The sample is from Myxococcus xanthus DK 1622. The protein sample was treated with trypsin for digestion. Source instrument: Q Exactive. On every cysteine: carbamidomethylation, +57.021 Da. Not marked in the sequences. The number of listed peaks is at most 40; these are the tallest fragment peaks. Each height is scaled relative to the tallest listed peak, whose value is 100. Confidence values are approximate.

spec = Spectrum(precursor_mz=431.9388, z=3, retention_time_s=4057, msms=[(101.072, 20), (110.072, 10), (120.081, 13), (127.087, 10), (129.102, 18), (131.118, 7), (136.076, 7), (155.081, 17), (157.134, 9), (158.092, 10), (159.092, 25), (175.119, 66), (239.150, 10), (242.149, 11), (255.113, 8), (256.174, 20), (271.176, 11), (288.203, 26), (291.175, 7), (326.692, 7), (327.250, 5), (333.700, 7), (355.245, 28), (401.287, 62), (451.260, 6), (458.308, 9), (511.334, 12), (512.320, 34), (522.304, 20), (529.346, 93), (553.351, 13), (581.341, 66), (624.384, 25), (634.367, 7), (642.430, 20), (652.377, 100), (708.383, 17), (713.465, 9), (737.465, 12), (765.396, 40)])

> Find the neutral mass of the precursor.
1292.795 Da, where the mass equals 3 times (m/z − 1.00728).

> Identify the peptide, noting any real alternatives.
VRVPEALQLLR [0.99]

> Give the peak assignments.
- 101.072: immonium Q
- 158.092: y1-NH3
- 175.119: y1
- 239.150: b2-NH3
- 242.149: LQ internal
- 256.174: b2
- 271.176: y2-NH3
- 288.203: y2
- 291.175: b5++
- 326.692: b6++
- 327.250: a3
- 355.245: b3
- 401.287: y3
- 511.334: y4-H2O
- 512.320: y4-NH3
- 529.346: y4
- 581.341: b5
- 624.384: a6
- 634.367: b6-H2O
- 642.430: y5
- 652.377: b6
- 713.465: y6

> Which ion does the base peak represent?
What appears at m/z 652.377 is b6, namely the first 6 residues (VRVPEA), charge 1+.

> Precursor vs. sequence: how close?
Error +1.3 ppm vs. calculated m/z 431.9382.